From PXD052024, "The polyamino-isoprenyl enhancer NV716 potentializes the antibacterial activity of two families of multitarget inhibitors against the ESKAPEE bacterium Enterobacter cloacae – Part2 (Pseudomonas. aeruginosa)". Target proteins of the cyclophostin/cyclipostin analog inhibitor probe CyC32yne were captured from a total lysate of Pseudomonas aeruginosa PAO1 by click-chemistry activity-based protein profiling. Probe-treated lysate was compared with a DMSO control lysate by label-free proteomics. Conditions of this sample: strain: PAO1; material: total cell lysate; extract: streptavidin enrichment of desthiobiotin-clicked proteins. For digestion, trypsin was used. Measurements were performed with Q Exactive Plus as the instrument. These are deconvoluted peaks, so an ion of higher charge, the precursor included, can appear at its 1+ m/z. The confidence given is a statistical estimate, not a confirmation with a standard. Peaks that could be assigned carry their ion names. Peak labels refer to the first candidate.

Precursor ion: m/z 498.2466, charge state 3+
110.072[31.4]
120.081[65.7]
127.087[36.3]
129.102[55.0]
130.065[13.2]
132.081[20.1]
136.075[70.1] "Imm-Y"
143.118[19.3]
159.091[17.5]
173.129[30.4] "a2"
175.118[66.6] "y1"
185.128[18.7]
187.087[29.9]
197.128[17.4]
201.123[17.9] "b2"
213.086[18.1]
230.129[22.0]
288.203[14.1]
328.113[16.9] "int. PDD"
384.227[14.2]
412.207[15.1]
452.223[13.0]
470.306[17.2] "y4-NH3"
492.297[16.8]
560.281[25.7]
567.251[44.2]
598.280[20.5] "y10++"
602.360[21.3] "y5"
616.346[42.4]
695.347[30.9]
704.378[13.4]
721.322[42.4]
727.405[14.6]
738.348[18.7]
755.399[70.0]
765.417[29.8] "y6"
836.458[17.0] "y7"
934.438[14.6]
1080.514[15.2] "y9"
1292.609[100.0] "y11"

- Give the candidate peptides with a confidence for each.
  LSPDDEAYDIAKR, probability 99%

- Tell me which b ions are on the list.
  b2.